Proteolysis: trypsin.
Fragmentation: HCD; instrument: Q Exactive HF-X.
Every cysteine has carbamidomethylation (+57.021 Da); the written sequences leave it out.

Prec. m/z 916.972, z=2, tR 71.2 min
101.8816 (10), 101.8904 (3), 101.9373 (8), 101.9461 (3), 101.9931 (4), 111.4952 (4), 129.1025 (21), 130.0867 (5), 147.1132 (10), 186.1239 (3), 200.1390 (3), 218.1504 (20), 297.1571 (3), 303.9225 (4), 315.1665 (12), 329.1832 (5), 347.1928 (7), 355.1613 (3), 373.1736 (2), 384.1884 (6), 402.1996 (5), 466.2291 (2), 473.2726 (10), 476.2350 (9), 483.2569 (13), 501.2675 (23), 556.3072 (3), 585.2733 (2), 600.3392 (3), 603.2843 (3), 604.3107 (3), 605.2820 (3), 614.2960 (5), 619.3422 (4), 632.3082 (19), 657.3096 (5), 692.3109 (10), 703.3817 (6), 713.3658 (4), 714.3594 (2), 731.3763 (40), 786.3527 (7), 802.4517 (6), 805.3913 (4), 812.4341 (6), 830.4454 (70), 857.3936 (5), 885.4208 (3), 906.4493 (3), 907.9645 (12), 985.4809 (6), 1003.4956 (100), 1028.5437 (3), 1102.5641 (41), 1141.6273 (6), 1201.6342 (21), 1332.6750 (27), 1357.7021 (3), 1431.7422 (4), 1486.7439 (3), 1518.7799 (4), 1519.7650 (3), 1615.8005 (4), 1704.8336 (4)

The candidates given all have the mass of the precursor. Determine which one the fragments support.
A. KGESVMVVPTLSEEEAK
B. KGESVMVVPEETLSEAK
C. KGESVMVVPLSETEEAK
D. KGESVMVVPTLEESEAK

The answer is KGESVMVVPTLSEEEAK, option A. Counting the matched b and y ions gives 27 for A, 20 for B, 22 for C and 24 for D.

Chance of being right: 99%
Identified fragments: 147.1132 (y1); 218.1504 (y2); 347.1928 (y3); 476.2350 (y4); 605.2820 (y5); 692.3109 (y6); 805.3913 (y7); 906.4493 (y8); 1003.4956 (y9); 1102.5641 (y10); 1201.6342 (y11); 1332.6750 (y12); 1431.7422 (y13); 1518.7799 (y14); 1704.8336 (y16); 186.1239 (b2); 315.1665 (b3); 402.1996 (b4); 501.2675 (b5); 632.3082 (b6); 731.3763 (b7); 830.4454 (b8); 1028.5437 (b10); 1141.6273 (b11); 1357.7021 (b13); 1486.7439 (b14); 1615.8005 (b15); 129.1025 (y1-H2O); 130.0867 (y1-NH3); 200.1390 (y2-H2O); 329.1832 (y3-H2O); 985.4809 (y9-H2O); 297.1571 (b3-H2O); 384.1884 (b4-H2O); 483.2569 (b5-H2O); 614.2960 (b6-H2O); 713.3658 (b7-H2O); 812.4341 (b8-H2O); 473.2726 (a5); 604.3107 (a6); 703.3817 (a7); 802.4517 (a8); 907.9645 (prec-H2O²⁺); 373.1736 (internal-GESV); 657.3096 (internal-PTLSEE)